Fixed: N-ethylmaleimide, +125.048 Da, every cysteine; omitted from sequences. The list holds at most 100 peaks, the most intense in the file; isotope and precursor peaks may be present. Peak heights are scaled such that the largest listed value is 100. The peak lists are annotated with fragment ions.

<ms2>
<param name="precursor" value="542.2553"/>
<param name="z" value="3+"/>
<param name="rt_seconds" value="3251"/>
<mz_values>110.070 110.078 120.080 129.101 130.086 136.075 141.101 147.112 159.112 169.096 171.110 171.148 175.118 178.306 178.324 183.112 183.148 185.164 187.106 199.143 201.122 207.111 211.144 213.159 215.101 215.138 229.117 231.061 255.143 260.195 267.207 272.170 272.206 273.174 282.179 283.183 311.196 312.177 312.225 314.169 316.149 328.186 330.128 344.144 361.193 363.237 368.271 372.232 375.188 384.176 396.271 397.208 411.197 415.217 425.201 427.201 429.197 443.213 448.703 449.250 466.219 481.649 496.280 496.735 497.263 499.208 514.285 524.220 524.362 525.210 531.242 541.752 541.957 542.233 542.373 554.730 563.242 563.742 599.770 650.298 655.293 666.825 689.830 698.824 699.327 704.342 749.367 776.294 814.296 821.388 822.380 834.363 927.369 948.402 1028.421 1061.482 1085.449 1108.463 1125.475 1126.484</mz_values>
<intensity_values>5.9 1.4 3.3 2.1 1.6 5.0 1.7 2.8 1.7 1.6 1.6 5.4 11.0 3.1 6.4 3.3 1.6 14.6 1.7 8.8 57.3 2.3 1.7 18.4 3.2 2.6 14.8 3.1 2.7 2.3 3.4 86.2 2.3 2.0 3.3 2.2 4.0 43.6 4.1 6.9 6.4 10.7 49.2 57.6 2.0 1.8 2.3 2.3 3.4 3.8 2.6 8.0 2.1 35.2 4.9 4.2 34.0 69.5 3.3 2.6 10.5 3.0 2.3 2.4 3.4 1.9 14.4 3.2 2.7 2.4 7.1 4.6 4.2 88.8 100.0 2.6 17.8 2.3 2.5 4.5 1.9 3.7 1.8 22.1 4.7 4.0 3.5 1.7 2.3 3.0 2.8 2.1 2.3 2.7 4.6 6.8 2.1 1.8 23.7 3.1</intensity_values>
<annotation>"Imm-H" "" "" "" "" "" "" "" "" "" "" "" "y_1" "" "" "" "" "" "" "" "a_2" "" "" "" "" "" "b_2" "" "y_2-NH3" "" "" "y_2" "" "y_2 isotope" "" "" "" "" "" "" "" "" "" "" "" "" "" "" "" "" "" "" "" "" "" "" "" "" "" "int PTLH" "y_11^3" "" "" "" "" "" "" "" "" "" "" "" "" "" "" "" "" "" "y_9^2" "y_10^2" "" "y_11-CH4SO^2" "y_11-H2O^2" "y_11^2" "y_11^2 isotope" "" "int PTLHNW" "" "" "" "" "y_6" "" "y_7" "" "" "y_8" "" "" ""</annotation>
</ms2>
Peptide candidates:
#1 DLPTLHNWM[+15.9949]NDPR, probability 99%
Elemental formula: C70H105N21O22S | Calculated mass: 1623.7464 Da | Precursor mass error: -1.4 ppm | Explained intensity: 23% | Backbone bonds with an ion: 8 of 12 | Neutral mass: 1623.744 Da | Order not shown by the fragments: D1-L2, W8-D11

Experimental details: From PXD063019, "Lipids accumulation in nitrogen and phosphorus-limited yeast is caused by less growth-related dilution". Species listed for the study: Yarrowia lipolytica and Rhodotorula toruloides. The protease here was trypsin. Fragmentation technique: HCD.